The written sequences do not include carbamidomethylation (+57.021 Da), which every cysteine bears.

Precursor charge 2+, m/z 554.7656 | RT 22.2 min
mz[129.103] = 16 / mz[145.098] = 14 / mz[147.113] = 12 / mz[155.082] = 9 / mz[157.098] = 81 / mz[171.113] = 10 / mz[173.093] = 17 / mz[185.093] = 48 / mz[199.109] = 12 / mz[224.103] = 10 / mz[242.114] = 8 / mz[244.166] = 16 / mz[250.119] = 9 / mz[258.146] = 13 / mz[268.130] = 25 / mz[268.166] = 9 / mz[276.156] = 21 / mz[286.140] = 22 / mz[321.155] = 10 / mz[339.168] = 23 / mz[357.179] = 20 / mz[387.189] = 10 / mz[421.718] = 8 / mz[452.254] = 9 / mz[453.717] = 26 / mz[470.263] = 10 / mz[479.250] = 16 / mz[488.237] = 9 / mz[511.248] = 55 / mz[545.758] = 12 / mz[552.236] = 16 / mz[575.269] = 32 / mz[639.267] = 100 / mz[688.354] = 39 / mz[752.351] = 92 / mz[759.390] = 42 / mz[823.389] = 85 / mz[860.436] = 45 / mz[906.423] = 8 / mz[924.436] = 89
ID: SPTALSM[+15.9949]EEK
Estimated probability: 0.99
PTMs: oxidation on M7; Precursor error: +4.4 ppm; Taxon: Homo sapiens; Precursor neutral mass: 1107.517 Da
Peak annotations:
| m/z | ion |
|---|---|
| 129.103 | y1-18 |
| 145.098 | internal-TA-28 |
| 147.113 | y1 |
| 155.082 | internal-TA-18 |
| 157.098 | a2 |
| 171.113 | internal-PT-28 |
| 173.093 | internal-TA |
| 185.093 | b2 |
| 199.109 | internal-PT |
| 258.146 | a3 |
| 268.130 | b3-18 |
| 276.156 | y2 |
| 286.140 | b3 |
| 339.168 | b4-18 |
| 357.179 | b4 |
| 387.189 | y3-18 |
| 452.254 | b5-18 |
| 453.717 | y8-18^2+ |
| 470.263 | b5 |
| 479.250 | y9-64^2+ |
| 488.237 | y4-64 |
| 511.248 | y9^2+ |
| 545.758 | precursor-18^2+ |
| 552.236 | y4 |
| 575.269 | y5-64 |
| 639.267 | y5 |
| 688.354 | y6-64 |
| 752.351 | y6 |
| 759.390 | y7-64 |
| 823.389 | y7 |
| 860.436 | y8-64 |
| 906.423 | y8-18 |
| 924.436 | y8 |

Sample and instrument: Sample from Homo sapiens. MS/MS fragmentation: HCD.